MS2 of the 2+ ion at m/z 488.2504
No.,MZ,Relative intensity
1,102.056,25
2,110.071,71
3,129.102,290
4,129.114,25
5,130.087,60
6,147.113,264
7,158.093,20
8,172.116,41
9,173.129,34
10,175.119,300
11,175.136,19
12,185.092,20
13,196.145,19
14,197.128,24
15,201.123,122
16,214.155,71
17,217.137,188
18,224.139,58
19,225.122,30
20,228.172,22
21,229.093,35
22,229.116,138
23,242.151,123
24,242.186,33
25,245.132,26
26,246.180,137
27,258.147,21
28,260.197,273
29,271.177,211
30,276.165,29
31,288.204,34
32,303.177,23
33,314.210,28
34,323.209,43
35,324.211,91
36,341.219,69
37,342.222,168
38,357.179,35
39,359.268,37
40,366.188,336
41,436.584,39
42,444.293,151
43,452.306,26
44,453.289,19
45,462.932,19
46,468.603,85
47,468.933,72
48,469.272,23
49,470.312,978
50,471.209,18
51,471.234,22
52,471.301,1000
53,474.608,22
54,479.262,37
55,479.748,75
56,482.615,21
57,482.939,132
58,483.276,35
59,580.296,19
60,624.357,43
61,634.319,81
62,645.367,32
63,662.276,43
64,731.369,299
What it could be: {"MIPSKEDR": "85%"}
Elemental formula: C40H70N12O14S
Matched intensity: 19%
Peak annotations: {"102.06": "imm(E)", "129.11": "imm(R)", "158.09": "y1-NH3", "175.12": "y1", "217.14": "a2", "245.13": "b2", "357.18": "y6-H2O++", "366.19": "y6++", "634.32": "y5", "731.37": "y6"}

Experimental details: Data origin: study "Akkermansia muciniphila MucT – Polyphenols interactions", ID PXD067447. The sample was taken from Akkermansia muciniphila ATCC BAA-835. Experimental condition: strain: MucT (ATCC BAA-835); material: cells; medium: basal medium; treatment: vehicle control; time: 21 h. The sample was digested using trypsin. The spectra come from Orbitrap Exploris 480, and fragmentation was by HCD.